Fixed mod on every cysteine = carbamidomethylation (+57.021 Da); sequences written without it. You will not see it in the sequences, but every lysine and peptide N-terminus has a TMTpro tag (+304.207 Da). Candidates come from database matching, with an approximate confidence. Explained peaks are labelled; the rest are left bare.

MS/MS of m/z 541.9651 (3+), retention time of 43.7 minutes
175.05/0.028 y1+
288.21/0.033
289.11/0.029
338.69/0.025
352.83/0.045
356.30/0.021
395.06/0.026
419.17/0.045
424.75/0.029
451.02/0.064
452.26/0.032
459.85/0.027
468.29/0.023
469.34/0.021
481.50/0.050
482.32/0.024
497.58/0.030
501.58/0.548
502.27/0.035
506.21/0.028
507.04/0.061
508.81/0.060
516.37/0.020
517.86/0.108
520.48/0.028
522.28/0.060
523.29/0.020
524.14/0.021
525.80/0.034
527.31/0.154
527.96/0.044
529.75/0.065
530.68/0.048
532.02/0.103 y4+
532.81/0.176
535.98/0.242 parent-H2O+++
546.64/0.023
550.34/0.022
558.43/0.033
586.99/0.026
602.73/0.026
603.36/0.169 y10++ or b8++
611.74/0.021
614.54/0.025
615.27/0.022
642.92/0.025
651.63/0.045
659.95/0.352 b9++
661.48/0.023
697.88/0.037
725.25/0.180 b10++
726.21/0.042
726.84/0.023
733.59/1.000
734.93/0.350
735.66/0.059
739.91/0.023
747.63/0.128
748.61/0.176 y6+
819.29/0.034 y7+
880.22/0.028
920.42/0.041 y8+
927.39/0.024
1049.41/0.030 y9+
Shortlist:
- NRETASELLMR | 99%
Monoisotopic mass: 1622.8735 Da
Share of listed intensity explained: 25%
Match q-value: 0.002
Protein: Spectrin beta chain, non-erythrocytic 1 (SPTBN1, Q01082)
Species: Homo sapiens
Neutral mass: 1622.873 Da

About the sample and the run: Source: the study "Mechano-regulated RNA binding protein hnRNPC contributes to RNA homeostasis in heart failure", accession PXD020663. organism=Homo sapiens. Digestion enzyme: trypsin. Peptides were fragmented with CID and the spectra were recorded on Orbitrap Fusion Lumos. MS2 resolution: low (0.5 m/z tolerance).